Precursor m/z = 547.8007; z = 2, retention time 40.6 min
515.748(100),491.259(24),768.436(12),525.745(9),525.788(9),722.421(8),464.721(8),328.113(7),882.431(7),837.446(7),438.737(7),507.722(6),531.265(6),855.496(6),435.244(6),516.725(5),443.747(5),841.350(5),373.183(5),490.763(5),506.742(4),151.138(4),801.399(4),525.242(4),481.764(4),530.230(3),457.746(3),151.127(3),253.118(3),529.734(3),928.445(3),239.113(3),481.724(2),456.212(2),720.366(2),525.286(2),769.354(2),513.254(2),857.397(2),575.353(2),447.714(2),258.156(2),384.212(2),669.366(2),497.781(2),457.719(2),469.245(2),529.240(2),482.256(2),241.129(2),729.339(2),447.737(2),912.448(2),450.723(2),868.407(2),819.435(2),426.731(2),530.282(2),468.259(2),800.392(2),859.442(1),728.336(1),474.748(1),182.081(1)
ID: TRDFSIRSL
How sure: 0.90
Next best: none
Mods: none
Formula: C47H79N15O15
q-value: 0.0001
Measured neutral mass: 1093.587 Da
Residues the ladder does not order: T1-R2, S5-I6
Assigned peaks: y5 = 575.353, y6 = 722.421, y7 = 837.446, b2 = 258.156, b3 = 373.183, b6 = 720.366, b7^2 = 438.737, b8^2 = 482.256, y7-18 = 819.435, b2-17 = 241.129, b7-17 = 859.442

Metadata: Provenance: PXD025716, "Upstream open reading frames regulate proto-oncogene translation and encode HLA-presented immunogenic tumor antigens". Sample origin: Homo sapiens. Sample details: material: CD34-enriched hematopoietic progenitor cells from mobilized blood; clinical group: benign (no hematological malignancy); extract: HLA class I peptides (W6/32 immunoaffinity); method: nano-LC-MS/MS, Orbitrap Fusion Lumos, CID, positive. There was no protease digestion in this experiment. Fragmentation = CID.